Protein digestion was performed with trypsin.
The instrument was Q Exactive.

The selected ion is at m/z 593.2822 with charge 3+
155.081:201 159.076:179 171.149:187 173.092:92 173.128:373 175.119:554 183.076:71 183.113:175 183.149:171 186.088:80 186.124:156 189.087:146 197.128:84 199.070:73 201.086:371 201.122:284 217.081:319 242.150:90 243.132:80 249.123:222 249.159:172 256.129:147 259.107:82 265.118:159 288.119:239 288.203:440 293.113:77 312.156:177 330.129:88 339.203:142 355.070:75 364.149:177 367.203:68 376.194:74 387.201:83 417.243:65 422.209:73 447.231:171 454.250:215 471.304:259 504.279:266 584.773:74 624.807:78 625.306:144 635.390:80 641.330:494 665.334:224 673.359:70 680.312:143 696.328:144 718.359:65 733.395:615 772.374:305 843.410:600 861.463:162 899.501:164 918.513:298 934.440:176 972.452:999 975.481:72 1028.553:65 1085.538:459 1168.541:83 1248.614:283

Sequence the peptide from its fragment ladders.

For precursor m/z 593.2822 and charge 3+: neutral mass 1776.825 Da.

y series, read from the C-terminus, beginning at water plus a proton (19.018):
y1 175.119: +156.101 = R
y2 288.203: +113.084 = L/I
y3 417.243: +129.040 = E
y4 504.279: +87.036 = S
y5 641.330: +137.051 = H
y6 772.374: +131.044 = M
y7 843.410: +71.036 = A
y8 972.452: +129.042 = E
y9 1085.538: +113.086 = L/I
y10 1248.614: +163.076 = Y
Gap from the last y ion to MH+: 529.22 = an unassigned stretch

Putting the steps together: [529.22 Da]YLEAMHSELR. This is not a full sequence. Mass does not tell L from I, so L stands for either.

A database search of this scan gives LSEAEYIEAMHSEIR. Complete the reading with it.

529.22 = LSEAE (calculated 529.238)
Its calculated mass is 1776.835 Da, and the precursor gives 1776.825.

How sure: highly likely, 90%
Ion assignments: 173.092 internal EA-CO; 173.128 a2; 175.119 y1; 183.076 internal EA-H2O; 183.113 b2-H2O; 189.087 internal SE-CO; 199.070 internal SE-H2O; 201.086 internal EA; 201.122 b2; 217.081 internal SE; 243.132 internal IE; 265.118 internal EY-CO; 288.119 internal SEA; 288.203 y2; 293.113 internal EY; 312.156 b3-H2O; 330.129 internal EAE; 364.149 internal AEY; 417.243 y3; 422.209 y7++; 504.279 y4; 624.807 y10++; 641.330 y5; 680.312 y11-H2O++; 772.374 y6; 843.410 y7; 972.452 y8; 1085.538 y9; 1248.614 y10
Looks chimeric with: TGPLQLSFSETYHAAR/3 at m/z 593.30, with 159.076 b2; 256.129 b3; 454.250 y4; 718.359 y6; 934.440 y8; 1168.541 y10